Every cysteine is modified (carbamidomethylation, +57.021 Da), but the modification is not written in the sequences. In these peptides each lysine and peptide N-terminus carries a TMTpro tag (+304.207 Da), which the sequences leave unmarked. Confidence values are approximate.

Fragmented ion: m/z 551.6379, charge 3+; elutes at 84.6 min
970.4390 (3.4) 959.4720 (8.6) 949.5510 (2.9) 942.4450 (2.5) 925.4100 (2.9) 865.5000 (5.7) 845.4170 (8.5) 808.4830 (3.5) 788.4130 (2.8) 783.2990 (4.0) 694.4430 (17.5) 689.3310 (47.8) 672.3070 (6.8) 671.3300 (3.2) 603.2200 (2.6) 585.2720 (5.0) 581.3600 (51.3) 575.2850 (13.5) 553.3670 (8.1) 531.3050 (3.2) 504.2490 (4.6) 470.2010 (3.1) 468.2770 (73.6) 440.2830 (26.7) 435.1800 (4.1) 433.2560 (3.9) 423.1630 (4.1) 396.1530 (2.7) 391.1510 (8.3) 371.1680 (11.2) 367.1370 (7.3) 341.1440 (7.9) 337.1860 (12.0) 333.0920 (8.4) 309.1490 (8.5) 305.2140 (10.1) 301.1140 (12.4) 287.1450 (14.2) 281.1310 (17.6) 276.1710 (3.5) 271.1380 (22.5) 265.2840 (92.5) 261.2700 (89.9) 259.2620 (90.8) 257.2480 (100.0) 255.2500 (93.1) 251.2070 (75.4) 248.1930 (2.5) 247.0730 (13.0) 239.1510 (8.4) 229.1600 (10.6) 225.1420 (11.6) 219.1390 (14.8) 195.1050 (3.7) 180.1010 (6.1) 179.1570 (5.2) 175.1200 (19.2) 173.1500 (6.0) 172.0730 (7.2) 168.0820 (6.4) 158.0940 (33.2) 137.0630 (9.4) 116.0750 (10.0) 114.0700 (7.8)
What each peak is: 175.12 (y1+ +R), 276.17 (y2+ +T), 504.25 (y4+ +NN), 575.29 (y5+ +A), 689.33 (y6+ +N), 788.41 (y7+ +V), 845.42 (y8+ +G), 959.47 (y9+ +N), 468.28 (b1+ +Y), 581.36 (b2+ +L), 694.44 (b3+ +I), 808.48 (b4+ +N), 865.50 (b5+ +G), 158.09 (y1-NH3+), 671.33 (y6-H2O+), 672.31 (y6-NH3+), 942.45 (y9-NH3+), 440.28 (a1+), 553.37 (a2+), 271.14 (internal NGV), 305.21 (whole tag)
Sequence: YLINGVNANNTR
Confidence: almost certain, 99%
Next best: -
Precursor error: -2.9 ppm
Cleavages seen: 10 of 11
Protein match: Structural maintenance of chromosomes protein (Smc2, A0A9J7JAN7)
Stretches of unproven order: none

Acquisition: Sample origin: Cricetulus griseus. Sample details: run type: fraction series; strain: CHO-K1 GS; material: cells; extract: tryptic peptides, high pH reversed-phase fraction; fraction: fraction 3. Proteins were digested with trypsin. The mass spectrometer used for acquisition was timsTOF Pro.